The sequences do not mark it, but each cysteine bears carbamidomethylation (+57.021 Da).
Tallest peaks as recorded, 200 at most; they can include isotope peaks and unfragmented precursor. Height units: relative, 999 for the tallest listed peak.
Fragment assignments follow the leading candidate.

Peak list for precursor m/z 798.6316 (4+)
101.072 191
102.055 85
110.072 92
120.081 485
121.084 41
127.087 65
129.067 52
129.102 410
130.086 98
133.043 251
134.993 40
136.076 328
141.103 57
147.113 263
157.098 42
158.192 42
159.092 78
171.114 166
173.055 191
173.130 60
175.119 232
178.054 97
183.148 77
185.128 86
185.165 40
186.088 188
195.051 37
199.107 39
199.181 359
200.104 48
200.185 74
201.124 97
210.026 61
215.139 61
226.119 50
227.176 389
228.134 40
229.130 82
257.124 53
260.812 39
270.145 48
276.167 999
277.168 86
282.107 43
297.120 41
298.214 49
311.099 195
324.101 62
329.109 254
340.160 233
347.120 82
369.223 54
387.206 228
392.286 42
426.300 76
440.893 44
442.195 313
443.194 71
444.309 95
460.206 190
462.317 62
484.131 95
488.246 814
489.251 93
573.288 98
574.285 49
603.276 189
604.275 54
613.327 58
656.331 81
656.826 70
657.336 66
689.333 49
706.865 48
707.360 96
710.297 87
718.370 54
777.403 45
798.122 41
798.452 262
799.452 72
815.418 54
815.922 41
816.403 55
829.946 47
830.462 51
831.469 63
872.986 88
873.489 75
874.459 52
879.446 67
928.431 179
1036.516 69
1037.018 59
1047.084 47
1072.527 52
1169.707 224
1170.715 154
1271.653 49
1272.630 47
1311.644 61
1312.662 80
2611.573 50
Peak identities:
ion	m/z
y1	175.119
y2	276.167
y4	488.246
y5	603.276
y8	928.431
y11	1312.662
y14^2+	815.418
y15^2+	879.446
b2	227.176
b3	387.206
b5	710.297
a2	199.181
AG internal	129.067
GQ internal	186.088
QA internal	200.104
QQ-CO internal	229.130
QQ internal	257.124
CY internal	324.101
PGGQ internal	340.160
CYC internal	484.131
imm Q	101.072
imm F	120.081
imm C(cam)	133.043
imm Y	136.076
imm F isotope	121.084
a2 isotope	200.185
y2 isotope	277.168
y4 isotope	489.251
y5 isotope	604.275
y14^2+ isotope	815.922
Proposed peptide: LLCYCPGGQAGGAQQGFLLRDPLDDPDTR picked at isotope +1 - fair, 80%; LLCYCPGGQAGGAQ[+0.9840]QGFLLRDPLDDPDTR - speculative, 10%
Protein: UMP-CMP kinase 2, mitochondrial (CMPK2, Q5EBM0)
Organism: Homo sapiens

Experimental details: The sample is from Homo sapiens. The sample: material: colon tissue; method: LC-MS/MS, Q Exactive HF. Digestion was done with trypsin. Acquired with HCD fragmentation.